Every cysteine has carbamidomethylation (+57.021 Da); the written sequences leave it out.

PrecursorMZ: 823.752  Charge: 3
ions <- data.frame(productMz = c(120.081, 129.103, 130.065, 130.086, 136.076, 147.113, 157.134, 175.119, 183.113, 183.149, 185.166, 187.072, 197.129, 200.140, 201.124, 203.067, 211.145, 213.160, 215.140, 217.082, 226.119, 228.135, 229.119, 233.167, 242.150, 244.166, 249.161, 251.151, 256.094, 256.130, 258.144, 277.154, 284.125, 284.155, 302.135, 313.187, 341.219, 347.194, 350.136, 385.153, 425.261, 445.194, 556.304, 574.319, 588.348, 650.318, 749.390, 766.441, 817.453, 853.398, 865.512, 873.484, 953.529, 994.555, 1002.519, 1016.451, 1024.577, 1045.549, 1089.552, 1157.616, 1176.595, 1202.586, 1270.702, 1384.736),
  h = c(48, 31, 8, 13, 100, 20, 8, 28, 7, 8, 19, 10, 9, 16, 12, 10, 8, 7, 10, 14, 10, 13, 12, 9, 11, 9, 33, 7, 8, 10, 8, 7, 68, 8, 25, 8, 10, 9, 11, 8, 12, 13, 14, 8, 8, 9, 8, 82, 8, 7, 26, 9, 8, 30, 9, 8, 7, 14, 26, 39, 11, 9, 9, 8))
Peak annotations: y1 (175.119) | y3 (425.261) | y4 (556.304) | y6 (766.441) | y7 (865.512) | y8 (994.555) | y9 (1157.616) | y10 (1270.702) | y11 (1384.736) | b2 (203.067) | b3 (302.135) | b3-H2O (284.125) | int(PL-CO) (183.149) | int(VI-CO) (185.166) | int(DA) (187.072) | int(VP) (197.129) | int(NL-CO) (200.140) | int(LD-CO) (201.124) | int(PL) (211.145) | int(VI) (213.160) | int(NL) (228.135) | int(LD) (229.119) | int(IQ) (242.150) | int(LY-CO) (249.161) | int(LH) (251.151) | int(LY) (277.154) | int(VIQ) (341.219) | imm. Y (136.076)
Rank 1: DSVIQNLDAENLYEVPLMLHR (99%)
Theoretical neutral mass: 2468.2370 Da | Explained intensity: 60% | Cleavages seen: 11 of 20 | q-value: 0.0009 | Order taken from the database: D1-S2, I4-E10, P16-L17, L19-H20

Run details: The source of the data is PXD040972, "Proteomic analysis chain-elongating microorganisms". Recorded for this sample: organism: Clostridium kluyveri-dominated enrichment culture; material: cell pellet; medium: mineral medium. Enzyme: trypsin. Fragmentation by HCD; spectra measured on Q Exactive.